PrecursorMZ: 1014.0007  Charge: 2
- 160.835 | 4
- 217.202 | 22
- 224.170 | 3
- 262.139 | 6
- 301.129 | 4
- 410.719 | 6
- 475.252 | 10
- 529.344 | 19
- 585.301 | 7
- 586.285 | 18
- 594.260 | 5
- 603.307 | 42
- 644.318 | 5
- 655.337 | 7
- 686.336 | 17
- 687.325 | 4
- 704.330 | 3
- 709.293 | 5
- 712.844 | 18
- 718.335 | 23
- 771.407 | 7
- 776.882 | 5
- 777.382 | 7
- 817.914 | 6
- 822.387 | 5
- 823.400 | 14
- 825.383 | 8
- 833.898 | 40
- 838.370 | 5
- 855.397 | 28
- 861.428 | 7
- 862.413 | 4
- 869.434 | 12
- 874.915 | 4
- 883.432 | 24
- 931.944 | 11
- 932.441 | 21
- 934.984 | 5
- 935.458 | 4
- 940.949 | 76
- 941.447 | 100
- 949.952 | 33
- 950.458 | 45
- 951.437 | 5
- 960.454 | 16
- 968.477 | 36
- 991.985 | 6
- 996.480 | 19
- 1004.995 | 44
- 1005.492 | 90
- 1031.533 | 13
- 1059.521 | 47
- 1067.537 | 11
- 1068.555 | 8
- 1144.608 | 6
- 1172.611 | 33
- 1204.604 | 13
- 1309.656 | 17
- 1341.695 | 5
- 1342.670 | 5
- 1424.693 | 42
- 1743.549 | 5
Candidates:
1. GTFSHRHHVLHDQNVDK	99%
PTMs: none
Molecular formula: C87H131N31O26
Bond coverage: 13 of 16
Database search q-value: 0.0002
Protein match: 2-oxoglutarate dehydrogenase complex component E1 (Ogdh, Q60597)
Taxon: Mus musculus
Order not shown by the fragments: G1-F3, H5-R6
Annotated peaks: b16²⁺ iso1 (941.45), prec-NH3²⁺ (1005.49), b16²⁺ (940.95), b9 (1059.52), y8-H2O (950.46), prec-H2O²⁺ (1005.00), b12 (1424.69), y5 (603.31), b14²⁺ (833.90), y8 (968.48), b10 (1172.61), y7 (855.40), b15²⁺ (883.43), y6 (718.34), b16-NH3²⁺ (932.44), b12²⁺ (712.84), y5-NH3 (586.29), b11 (1309.66), b6 (686.34), b8 (960.45), b7 (823.40), y10 (1204.60), a9 (1031.53), b16-H2O²⁺ (931.94), y9 (1067.54), y4 (475.25), b14-NH3²⁺ (825.38), y14²⁺ (861.43), y5-H2O (585.30), b13²⁺ iso1 (777.38), b11²⁺ (655.34), a10 (1144.61), y13²⁺ (817.91), y2 (262.14), b13²⁺ (776.88), y7-NH3 (838.37), b15-NH3²⁺ (874.92), b12-NH3²⁺ (704.33)

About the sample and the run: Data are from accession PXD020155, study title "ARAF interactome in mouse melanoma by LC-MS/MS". Origin (species): Mus musculus. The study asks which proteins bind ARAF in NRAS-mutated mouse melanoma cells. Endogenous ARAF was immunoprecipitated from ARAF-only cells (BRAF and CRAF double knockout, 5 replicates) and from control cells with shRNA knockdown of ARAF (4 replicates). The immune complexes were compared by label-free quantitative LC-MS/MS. Recorded for this sample: strain: NRAS-mutated mouse melanoma cells; material: cultured melanoma cells; medium: HAM F-12 with 10% fetal bovine serum; extract: anti-ARAF immunoprecipitation, on-bead tryptic digest. The digesting enzyme was trypsin. The mass spectrometer used was Q Exactive HF-X, with HCD as the fragmentation method.